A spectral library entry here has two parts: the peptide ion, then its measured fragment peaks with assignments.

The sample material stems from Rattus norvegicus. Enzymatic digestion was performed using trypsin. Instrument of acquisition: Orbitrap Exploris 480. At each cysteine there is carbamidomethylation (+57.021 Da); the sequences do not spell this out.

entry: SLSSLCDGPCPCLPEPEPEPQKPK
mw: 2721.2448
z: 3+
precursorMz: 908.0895
mzs: [2522.115, 2234.982, 2074.946, 1959.928, 1815.787, 1797.766, 1779.885, 1717.849, 1687.700, 1669.684, 1645.826, 1641.676, 1615.708, 1538.640, 1475.691, 1451.609, 1423.609, 1388.660, 1322.567, 1294.566, 1275.658, 1275.651, 1259.622, 1223.494, 1219.067, 1178.600, 1162.570, 1159.613, 1092.457, 1092.452, 1077.426, 1049.563, 1032.486, 963.419, 960.335, 921.424, 853.380, 834.391, 823.472, 823.465, 806.401, 762.372, 752.395, 692.316, 686.382, 679.295, 644.286, 628.253, 597.372, 597.271, 593.298, 590.168, 494.227, 488.270, 470.259, 453.198, 447.163, 430.138, 372.259, 372.223, 371.175, 365.185, 357.177, 354.213, 339.166, 329.145, 315.112, 298.139, 288.155, 280.165, 278.154, 270.145, 269.185, 258.091, 244.166, 230.096, 229.119, 227.103, 226.339, 226.324, 226.118, 213.159, 212.103, 210.025, 201.123, 201.087, 199.108, 185.164, 178.054, 175.119, 173.128, 167.081, 159.092, 157.061, 147.113, 136.075, 133.043, 129.102, 126.055, 120.081]
intensities: [2.3, 4.6, 2.3, 5.9, 100.0, 5.9, 2.5, 4.4, 2.0, 5.9, 9.6, 3.0, 3.7, 6.4, 3.3, 13.7, 3.4, 13.5, 9.8, 4.4, 34.8, 3.1, 3.1, 14.1, 1.9, 2.1, 2.9, 4.3, 6.7, 3.8, 2.9, 34.0, 4.5, 5.8, 2.6, 6.1, 3.1, 2.9, 22.2, 4.5, 4.3, 3.2, 2.0, 2.3, 2.0, 2.5, 2.3, 2.2, 15.3, 2.0, 2.0, 3.5, 7.4, 1.9, 3.5, 3.8, 2.2, 2.9, 2.7, 2.5, 5.1, 12.1, 5.2, 10.9, 6.2, 2.3, 2.9, 2.5, 5.1, 1.9, 7.2, 8.0, 1.9, 10.7, 8.3, 5.7, 5.4, 19.5, 2.8, 16.6, 7.4, 2.1, 2.0, 3.0, 20.2, 2.6, 8.7, 3.3, 3.8, 5.0, 36.0, 3.8, 2.2, 2.0, 17.4, 3.2, 3.7, 20.4, 2.2, 4.0]
ann: ["y22", "y19", "y18", "y17", null, null, null, null, null, null, "y14", null, null, null, null, null, null, null, null, null, "y11", null, null, null, null, "y10", null, null, null, null, "b10", "y9", null, null, null, null, null, null, null, "y7", null, null, null, null, null, "internal PEPEPE", null, "internal PCPCL", "y5", "internal PCLPE", null, null, null, "b5", "b5-H2O", "internal PEPE", null, "internal CDGP", "y3", null, "internal PCL", null, "b4-H2O", "internal PQK", null, null, "internal GPC", null, "b3", null, null, "b3-H2O", null, null, "y2", null, null, null, null, null, null, null, null, null, "b2", null, null, null, null, null, "a2", null, null, null, "y1", null, "imm. C(cam)", "y1-H2O", null, null]
Probability: 99%

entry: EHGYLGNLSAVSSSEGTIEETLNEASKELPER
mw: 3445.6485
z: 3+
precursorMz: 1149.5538
mzs: [3180.556, 2960.459, 2613.319, 2152.008, 1915.954, 1734.843, 1663.826, 1644.808, 1634.798, 1620.806, 1519.753, 1505.762, 1436.703, 1386.723, 1372.682, 1355.660, 1333.718, 1282.624, 1280.623, 1262.684, 1244.629, 1206.608, 1191.638, 1172.591, 1157.589, 1143.553, 1141.566, 1135.574, 1112.526, 1063.585, 1044.511, 1042.496, 1022.488, 982.486, 973.475, 934.543, 929.510, 884.421, 858.471, 856.479, 838.474, 821.456, 810.396, 784.381, 766.378, 739.363, 724.404, 716.309, 693.361, 683.335, 679.341, 645.271, 643.342, 637.353, 627.351, 627.261, 612.301, 600.279, 564.316, 546.204, 541.261, 528.193, 524.274, 516.229, 514.299, 512.289, 511.250, 508.313, 487.193, 484.290, 467.227, 465.245, 430.230, 423.260, 401.215, 399.203, 396.224, 346.124, 331.124, 326.171, 324.130, 310.176, 304.165, 297.156, 284.124, 267.109, 258.108, 252.134, 226.335, 226.319, 226.118, 216.098, 211.144, 199.108, 175.119, 171.113, 169.097, 147.113, 136.076, 120.081]
intensities: [3.1, 2.9, 3.6, 4.1, 4.0, 6.8, 4.5, 5.3, 3.0, 3.3, 3.6, 5.6, 7.4, 4.4, 3.4, 3.7, 2.9, 5.2, 3.5, 4.3, 5.1, 7.7, 3.5, 6.9, 2.9, 3.8, 6.1, 4.4, 3.3, 5.7, 8.6, 3.1, 3.4, 3.7, 5.1, 9.7, 4.1, 3.9, 3.9, 3.0, 3.8, 100.0, 3.5, 3.2, 3.6, 3.2, 9.3, 9.3, 5.5, 3.8, 4.9, 4.3, 3.8, 3.3, 3.0, 7.7, 4.6, 4.1, 4.2, 4.6, 6.3, 7.5, 4.7, 2.9, 5.1, 6.5, 6.3, 5.3, 3.8, 3.1, 3.4, 5.7, 3.9, 4.3, 7.1, 5.0, 5.5, 4.7, 3.4, 10.3, 3.7, 5.8, 4.2, 7.1, 3.6, 7.0, 4.7, 2.9, 11.7, 9.1, 5.9, 3.5, 3.4, 3.9, 3.5, 3.2, 6.1, 5.6, 3.4, 5.6]
ann: ["y30", "y28", null, null, "y17", null, null, "y14", null, null, null, null, null, "y12", null, null, null, null, null, null, null, null, null, "y10", null, "parent-H2O^3+", "b11", null, null, null, null, "b10", null, null, null, null, "y8", "b8", "y7", null, null, null, null, null, null, null, null, null, null, null, null, null, "y5", null, null, null, null, "b5", null, null, null, null, null, null, "y4", null, null, null, "b4", null, null, null, null, null, "y3", null, null, null, null, null, "b3", null, "y2", null, null, "b2", null, null, null, null, null, null, null, null, "y1", null, null, null, "imm. Y", null]
Probability: 99%